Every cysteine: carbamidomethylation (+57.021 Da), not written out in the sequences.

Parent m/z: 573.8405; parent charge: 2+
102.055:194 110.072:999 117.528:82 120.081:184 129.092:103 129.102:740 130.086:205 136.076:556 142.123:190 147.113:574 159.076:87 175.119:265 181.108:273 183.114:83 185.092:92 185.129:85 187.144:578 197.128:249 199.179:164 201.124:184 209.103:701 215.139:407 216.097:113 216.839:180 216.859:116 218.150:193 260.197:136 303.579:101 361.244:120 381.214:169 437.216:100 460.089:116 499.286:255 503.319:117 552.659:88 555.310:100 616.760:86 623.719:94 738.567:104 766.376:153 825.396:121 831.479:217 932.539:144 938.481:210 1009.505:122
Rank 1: ITTGGTLAATLK
ID confidence: 99%
Elemental formula: C50H91N13O17; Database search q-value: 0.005; Source protein: Histone deacetylase (H312_01150, A0A059F2H3); Residues: 105-116; Species: Anncaliia algerae; Precursor neutral mass: 1145.666 Da; Stretches of unproven order: I1-T2, T3-L7
Explained peaks:
* 129.102 = y1-H2O
* 187.144 = a2
* 147.113 = y1
* 215.139 = b2
* 197.128 = b2-H2O
* 130.086 = y1-NH3
* 932.539 = y10
* 260.197 = y2
* 361.244 = y3
* 503.319 = y5
* 216.097 = internal TGG

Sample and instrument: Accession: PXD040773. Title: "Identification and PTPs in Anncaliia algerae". Source organism: Anncaliia algerae. The sample: material: purified polar tubes from germinated spores; extract: total extract: 2.5% SDS with 100 mM DTT. For digestion, trypsin was used. Instrument: Q Exactive HF (fragmentation by HCD).